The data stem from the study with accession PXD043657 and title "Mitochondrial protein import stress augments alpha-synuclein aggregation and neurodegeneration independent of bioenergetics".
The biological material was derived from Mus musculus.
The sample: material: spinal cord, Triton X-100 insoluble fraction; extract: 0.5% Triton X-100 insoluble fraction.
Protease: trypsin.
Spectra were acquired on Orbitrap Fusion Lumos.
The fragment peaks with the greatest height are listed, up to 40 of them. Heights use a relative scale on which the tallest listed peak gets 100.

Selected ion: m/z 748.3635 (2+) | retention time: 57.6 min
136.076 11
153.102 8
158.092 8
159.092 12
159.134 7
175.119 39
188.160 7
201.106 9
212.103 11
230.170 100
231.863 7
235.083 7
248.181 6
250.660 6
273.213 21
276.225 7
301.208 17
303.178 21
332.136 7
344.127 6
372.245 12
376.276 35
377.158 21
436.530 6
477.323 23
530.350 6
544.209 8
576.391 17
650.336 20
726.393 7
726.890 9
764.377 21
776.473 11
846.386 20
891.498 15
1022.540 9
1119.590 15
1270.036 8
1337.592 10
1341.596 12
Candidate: (tmt)-AAYDNWNEQR [99%]
Chemical formula: C62[13C]4H95N18[15N]O21
Monoisotopic mass: 1494.7054 Da
Precursor error: +4.7 ppm
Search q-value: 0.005
Stretches of unproven order: Y3-D4, W6-E8
Interpreted peaks: intact tag 230.170, y1+ 175.119, b5+ 764.377, a1+ 273.213, y2+ 303.178, b4+ 650.336, y6+ 846.386, b1+ 301.208, b2+ 372.245, imm. W 159.092, imm. Y 136.076, y1-NH3+ 158.092